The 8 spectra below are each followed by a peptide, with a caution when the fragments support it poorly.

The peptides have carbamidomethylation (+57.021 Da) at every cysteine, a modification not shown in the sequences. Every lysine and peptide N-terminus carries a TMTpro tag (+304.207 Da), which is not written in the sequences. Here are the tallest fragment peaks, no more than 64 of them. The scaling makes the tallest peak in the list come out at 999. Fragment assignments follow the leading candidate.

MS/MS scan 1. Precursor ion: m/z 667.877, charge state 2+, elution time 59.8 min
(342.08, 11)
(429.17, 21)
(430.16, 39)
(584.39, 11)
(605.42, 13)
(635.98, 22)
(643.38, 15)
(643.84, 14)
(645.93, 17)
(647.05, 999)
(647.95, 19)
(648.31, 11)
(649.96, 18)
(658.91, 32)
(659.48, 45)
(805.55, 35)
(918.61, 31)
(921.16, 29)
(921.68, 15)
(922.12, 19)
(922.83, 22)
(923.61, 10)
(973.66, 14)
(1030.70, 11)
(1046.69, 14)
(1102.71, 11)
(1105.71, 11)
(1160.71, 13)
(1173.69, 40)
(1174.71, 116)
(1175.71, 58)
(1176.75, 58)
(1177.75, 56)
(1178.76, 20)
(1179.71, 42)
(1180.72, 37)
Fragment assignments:
| m/z | ion |
|---|---|
| 805.55 | b5 |
| 918.61 | b6 +I |
| 658.91 | precursor-H2O(2+) |
Peptide: GGWTVIQNR, fairly confident, 85%
Modifications: only the fixed ones
Measured neutral mass: 1333.739 Da
Order taken from the database: G1-V5, Q7-R9

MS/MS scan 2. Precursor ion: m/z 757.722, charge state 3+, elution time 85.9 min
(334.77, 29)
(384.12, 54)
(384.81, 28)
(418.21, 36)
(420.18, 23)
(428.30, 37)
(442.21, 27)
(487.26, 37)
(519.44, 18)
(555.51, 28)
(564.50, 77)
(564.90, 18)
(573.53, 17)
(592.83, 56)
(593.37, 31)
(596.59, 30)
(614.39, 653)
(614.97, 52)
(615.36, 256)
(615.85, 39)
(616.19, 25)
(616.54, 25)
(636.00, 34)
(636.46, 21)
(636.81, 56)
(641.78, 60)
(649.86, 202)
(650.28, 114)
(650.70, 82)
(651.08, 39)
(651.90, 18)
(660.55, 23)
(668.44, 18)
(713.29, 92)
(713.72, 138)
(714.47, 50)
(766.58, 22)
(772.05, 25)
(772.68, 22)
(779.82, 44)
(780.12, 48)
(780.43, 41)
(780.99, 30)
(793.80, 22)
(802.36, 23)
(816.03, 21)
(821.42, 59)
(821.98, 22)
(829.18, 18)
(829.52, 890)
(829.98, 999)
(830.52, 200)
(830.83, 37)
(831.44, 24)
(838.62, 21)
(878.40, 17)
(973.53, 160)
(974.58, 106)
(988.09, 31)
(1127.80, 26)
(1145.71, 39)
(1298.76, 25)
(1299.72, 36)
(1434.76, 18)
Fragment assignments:
| m/z | ion |
|---|---|
| 418.21 | y3 +HFD |
| 614.39 | y5 +PV |
| 713.29 | y6 +V |
| 973.53 | y8 +PY |
| 487.26 | y8(2+) |
| 802.36 | y14(2+) |
| 442.21 | b1 +H |
| 555.51 | b2 +I |
| 668.44 | b3 +I |
| 334.77 | b3(2+) |
| 838.62 | b5 +VA |
| 1127.80 | b7 +CE |
| 592.83 | b8(2+) +G |
| 1298.76 | b9 +N |
| 649.86 | b9(2+) |
| 780.12 | b11(2+) +PY |
| 829.52 | b12(2+) +V |
| 713.72 | b16(3+) |
| 974.58 | y8 13C |
Peptide: HIIVACEGNPYVPVHFD, confident, 99%
Modifications: only the fixed ones
Measured neutral mass: 2270.144 Da
Order taken from the database: V4-A5, C6-E7, P10-Y11, P13-V14, H15-F16

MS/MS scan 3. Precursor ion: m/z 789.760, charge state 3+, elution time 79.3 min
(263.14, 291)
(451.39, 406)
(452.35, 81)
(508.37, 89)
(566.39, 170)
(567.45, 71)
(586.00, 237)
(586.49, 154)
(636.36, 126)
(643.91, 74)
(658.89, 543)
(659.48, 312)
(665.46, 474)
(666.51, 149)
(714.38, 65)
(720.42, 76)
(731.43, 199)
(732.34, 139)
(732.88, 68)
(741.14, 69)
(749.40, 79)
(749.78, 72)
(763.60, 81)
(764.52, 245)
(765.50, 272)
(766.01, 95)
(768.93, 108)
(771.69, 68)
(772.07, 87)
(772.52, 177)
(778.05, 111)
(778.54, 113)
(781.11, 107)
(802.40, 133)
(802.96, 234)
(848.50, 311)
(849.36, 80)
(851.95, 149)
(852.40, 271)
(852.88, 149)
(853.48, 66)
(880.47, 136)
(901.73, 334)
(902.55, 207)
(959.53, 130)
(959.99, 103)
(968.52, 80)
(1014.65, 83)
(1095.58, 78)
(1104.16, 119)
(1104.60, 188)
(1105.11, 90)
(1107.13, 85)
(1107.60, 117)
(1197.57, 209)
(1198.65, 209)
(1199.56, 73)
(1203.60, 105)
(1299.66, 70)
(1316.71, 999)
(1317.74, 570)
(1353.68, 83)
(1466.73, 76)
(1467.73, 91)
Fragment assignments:
| m/z | ion |
|---|---|
| 451.39 | y1 +K |
| 566.39 | y2 +D |
| 665.46 | y3 +V |
| 764.52 | y4 +V |
| 1014.65 | y6 +IH |
| 586.00 | y8(2+) +GV |
| 636.36 | b3 +ESD |
| 749.40 | b4 +I |
| 880.47 | b5 +M |
| 1197.57 | b8 +TTN[Deamidated] |
| 1353.68 | b10 +GV |
| 1466.73 | b11 +I |
| 802.40 | b12(2+) +H |
| 851.95 | b13(2+) +V |
| 1095.58 | y7-H2O |
| 731.43 | b4-H2O |
| 901.73 | b14(2+) or y5 |
| 452.35 | y1 13C |
| 567.45 | y2 13C |
| 666.51 | y3 13C |
Peptide: ESDIMTTN[Deamidated]GVIHVVDK, fairly confident, 95%
Modifications: deamidation on N8
Measured neutral mass: 2366.258 Da
Order taken from the database: E1-D3, T6-N8, G9-V10

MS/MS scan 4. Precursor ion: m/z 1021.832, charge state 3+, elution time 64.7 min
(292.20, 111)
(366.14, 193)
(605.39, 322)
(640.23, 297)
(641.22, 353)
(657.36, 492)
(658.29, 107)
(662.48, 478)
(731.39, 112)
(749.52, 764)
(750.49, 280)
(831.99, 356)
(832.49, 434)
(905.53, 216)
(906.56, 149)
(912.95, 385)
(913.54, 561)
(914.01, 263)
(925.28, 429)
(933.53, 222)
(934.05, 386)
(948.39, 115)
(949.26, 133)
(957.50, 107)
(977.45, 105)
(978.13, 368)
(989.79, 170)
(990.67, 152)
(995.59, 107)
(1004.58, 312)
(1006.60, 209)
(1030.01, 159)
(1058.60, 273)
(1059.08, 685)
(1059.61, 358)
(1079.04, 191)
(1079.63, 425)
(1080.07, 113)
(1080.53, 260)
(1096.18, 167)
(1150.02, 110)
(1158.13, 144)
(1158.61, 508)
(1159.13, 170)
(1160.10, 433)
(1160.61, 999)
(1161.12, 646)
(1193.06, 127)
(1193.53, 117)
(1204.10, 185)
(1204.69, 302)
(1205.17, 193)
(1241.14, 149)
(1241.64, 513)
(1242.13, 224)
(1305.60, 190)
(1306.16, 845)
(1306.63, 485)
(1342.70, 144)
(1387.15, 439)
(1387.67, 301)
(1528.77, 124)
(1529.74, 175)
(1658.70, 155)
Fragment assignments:
| m/z | ion |
|---|---|
| 605.39 | y3 +PGK |
| 662.48 | y4 +G |
| 749.52 | y5 +S |
| 905.53 | y7 +GV |
| 1006.60 | y8 +T |
| 925.28 | y16(2+) |
| 640.23 | b3 +TYA |
| 957.50 | b6 +STE |
| 1342.70 | b9 +QEQ |
| 1528.77 | b11 +DA |
| 1158.13 | b19(2+) |
| 731.39 | y5-H2O |
| 989.79 | y17(2+) or y8-NH3 |
| 750.49 | y5 13C |
| 906.56 | y7 13C |
Peptide: TYASTEQEQDAEEN[Deamidated]GVTGVSGPGK, leaning, 70%
Measured neutral mass: 3062.474 Da

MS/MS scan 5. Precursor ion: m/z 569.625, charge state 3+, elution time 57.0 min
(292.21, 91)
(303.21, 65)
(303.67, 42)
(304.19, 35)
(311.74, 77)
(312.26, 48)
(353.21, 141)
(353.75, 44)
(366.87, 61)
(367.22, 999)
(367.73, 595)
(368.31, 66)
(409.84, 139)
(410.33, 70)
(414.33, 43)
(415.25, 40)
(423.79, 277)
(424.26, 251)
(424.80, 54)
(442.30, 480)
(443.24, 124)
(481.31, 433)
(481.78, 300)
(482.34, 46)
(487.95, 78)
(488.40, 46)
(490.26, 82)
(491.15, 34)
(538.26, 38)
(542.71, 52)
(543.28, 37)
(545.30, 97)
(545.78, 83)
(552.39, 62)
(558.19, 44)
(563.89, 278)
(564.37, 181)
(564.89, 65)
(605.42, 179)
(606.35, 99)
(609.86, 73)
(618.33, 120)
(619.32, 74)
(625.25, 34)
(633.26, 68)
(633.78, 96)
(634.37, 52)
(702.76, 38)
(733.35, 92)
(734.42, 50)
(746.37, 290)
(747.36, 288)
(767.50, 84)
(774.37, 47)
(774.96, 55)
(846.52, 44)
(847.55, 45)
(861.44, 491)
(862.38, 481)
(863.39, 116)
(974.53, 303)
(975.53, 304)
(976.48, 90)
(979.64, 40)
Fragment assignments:
| m/z | ion |
|---|---|
| 490.26 | y3 +WER |
| 618.33 | y4 +Q |
| 746.37 | y5 +Q |
| 861.44 | y6 +N[Deamidated] |
| 974.53 | y7 +I |
| 487.95 | y7(2+) |
| 633.78 | y9(2+) +YQ |
| 442.30 | b1 +H |
| 605.42 | b2 +Y |
| 303.21 | b2(2+) |
| 733.35 | b3 +Q |
| 367.22 | b3(2+) |
| 846.52 | b4 +I |
| 423.79 | b4(2+) |
| 481.31 | b5(2+) +N[Deamidated] |
| 545.30 | b6(2+) +Q |
| 414.33 | a1 |
| 563.89 | precursor-H2O(3+) |
| 443.24 | b1 13C |
| 491.15 | y3 13C |
| 734.42 | b3 13C |
Peptide: HYQIN[Deamidated]QQWER, fairly confident, 95%
Modifications: deamidation on N5
Measured neutral mass: 1705.853 Da
Order taken from the database: W8-R10

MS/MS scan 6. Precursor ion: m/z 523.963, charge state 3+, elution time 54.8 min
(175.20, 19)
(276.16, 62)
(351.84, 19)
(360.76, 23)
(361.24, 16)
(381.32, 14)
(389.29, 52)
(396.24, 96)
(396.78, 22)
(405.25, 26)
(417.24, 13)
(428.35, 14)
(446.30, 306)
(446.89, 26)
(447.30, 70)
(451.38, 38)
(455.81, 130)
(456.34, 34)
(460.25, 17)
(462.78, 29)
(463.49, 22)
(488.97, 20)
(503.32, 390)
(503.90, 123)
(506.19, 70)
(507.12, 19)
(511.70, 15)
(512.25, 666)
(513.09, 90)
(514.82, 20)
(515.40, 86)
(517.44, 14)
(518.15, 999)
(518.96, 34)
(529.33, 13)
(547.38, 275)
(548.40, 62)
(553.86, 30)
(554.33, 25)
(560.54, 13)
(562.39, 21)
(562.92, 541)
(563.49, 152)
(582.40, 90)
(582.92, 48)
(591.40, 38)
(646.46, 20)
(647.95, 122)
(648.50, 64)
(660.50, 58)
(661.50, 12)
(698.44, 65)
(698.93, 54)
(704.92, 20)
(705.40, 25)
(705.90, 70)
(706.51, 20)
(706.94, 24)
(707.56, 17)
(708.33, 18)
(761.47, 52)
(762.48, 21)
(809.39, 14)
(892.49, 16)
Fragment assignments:
| m/z | ion |
|---|---|
| 276.16 | y2 +TR |
| 389.29 | y3 +L |
| 446.30 | y4 +G |
| 547.38 | y5 +T |
| 660.50 | y6 +L |
| 761.47 | y7 +T |
| 405.25 | b6(2+) |
| 455.81 | b7(2+) +T |
| 512.25 | b8(2+) +L |
| 562.92 | b9(2+) +T |
| 591.40 | b10(2+) +G |
| 647.95 | b11(2+) +L |
| 698.44 | b12(2+) +T |
| 396.24 | b6-H2O(2+) |
| 446.89 | b7-H2O(2+) |
| 503.32 | b8-H2O(2+) |
| 582.40 | b10-H2O(2+) |
| 518.15 | precursor-H2O(3+) |
| 548.40 | y5 13C |
| 661.50 | y6 13C |
| 762.48 | y7 13C |
Peptide: GTSTSATLTGLTR, confident, 99%
Modifications: only the fixed ones
Measured neutral mass: 1568.867 Da
Order taken from the database: G1-A6

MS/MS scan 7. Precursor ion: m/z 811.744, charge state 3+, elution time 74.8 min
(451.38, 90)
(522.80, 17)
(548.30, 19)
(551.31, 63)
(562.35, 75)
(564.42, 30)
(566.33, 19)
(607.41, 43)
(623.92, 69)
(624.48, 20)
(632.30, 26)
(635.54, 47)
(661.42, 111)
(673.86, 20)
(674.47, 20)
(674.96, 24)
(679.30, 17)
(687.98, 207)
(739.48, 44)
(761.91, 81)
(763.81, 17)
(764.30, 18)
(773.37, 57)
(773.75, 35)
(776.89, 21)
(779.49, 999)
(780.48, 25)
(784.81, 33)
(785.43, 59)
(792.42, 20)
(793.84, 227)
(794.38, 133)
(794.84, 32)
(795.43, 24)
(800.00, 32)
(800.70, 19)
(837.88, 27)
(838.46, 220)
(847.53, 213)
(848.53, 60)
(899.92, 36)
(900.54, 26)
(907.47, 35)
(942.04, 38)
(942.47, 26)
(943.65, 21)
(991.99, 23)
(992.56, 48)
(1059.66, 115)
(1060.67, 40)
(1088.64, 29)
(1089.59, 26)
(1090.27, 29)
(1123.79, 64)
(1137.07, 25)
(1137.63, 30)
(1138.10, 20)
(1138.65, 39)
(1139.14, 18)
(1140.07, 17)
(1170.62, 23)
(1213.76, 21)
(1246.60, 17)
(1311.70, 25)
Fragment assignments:
| m/z | ion |
|---|---|
| 451.38 | y1 +K |
| 564.42 | y2 +I |
| 635.54 | y3 +A |
| 847.53 | y5 +PD |
| 1059.66 | y7 +PD |
| 942.04 | y15(2+) |
| 551.31 | b2 +MN[Deamidated] |
| 792.42 | b5 +GAL |
| 907.47 | b6 +D |
| 1246.60 | b9 +HSD |
| 623.92 | b9(2+) |
| 687.98 | b10(2+) +Q |
| 793.84 | b12(2+) +PD |
| 899.92 | b14(2+) +PD |
| 991.99 | b16(2+) +AI |
| 661.42 | b4-H2O |
| 848.53 | y5 13C |
| 1060.67 | y7 13C |
Peptide: MN[Deamidated]GALDHSDQPDPDAIK, fairly confident, 95%
Modifications: deamidation on N2
Measured neutral mass: 2432.210 Da
Order taken from the database: M1-N2, G3-L5, H7-D9, P11-D12, P13-D14

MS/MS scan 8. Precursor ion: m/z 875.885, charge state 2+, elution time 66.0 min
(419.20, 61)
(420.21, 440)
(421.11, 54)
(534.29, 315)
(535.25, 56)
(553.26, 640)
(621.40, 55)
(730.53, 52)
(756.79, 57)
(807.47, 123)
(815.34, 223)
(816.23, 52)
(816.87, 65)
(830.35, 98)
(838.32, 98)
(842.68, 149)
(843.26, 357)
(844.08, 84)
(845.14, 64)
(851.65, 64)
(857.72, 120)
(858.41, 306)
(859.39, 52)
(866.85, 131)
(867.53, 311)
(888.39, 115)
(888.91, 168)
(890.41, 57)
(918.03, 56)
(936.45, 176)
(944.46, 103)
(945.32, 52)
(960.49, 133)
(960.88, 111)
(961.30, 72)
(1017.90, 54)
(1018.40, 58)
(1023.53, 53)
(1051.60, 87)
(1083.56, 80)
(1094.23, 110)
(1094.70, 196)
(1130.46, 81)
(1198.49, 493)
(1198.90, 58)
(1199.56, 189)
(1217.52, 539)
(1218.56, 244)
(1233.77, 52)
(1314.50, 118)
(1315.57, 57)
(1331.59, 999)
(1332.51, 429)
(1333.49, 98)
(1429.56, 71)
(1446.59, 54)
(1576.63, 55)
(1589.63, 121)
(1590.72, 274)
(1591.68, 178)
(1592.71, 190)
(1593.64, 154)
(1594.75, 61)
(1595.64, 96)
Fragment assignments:
| m/z | ion |
|---|---|
| 553.26 | y4 |
| 815.34 | y6 +FD |
| 944.46 | y7 +E |
| 1130.46 | y9 +GE |
| 1217.52 | y10 +S |
| 1332.51 | y11 +N[Deamidated] |
| 419.20 | b1 +N |
| 534.29 | b2 +N[Deamidated] |
| 621.40 | b3 +S |
| 807.47 | b5 +GE |
| 936.45 | b6 +E |
| 1083.56 | b7 +F |
| 1198.49 | b8 +D |
| 1429.56 | b10 +CA |
| 1576.63 | b11 +F |
| 1314.50 | y11-H2O |
| 866.85 | precursor-H2O(2+) |
| 816.23 | y6 13C |
| 945.32 | y7 13C |
| 1218.56 | y10 13C |
| 1333.49 | y11 13C |
Peptide: NN[Deamidated]SGEEFDCAFR, leaning, 65%; or N[Deamidated]NSGEEFDCAFR, doubtful, 35%
The doubt is over which residue is modified.
Measured neutral mass: 1749.755 Da

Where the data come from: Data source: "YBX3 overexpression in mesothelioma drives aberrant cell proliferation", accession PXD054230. Organism: Homo sapiens. Sample conditions: material: cultured cells; extract: OOPS interface (RNA-bound proteins); mixed conditions: mesothelioma patient-derived cell lines 7T, 8T, 13T and healthy primary control cells. Proteins were cut into peptides with trypsin. How were the spectra acquired? On Orbitrap Fusion Lumos, using CID. MS2 resolution: low (0.5 m/z tolerance).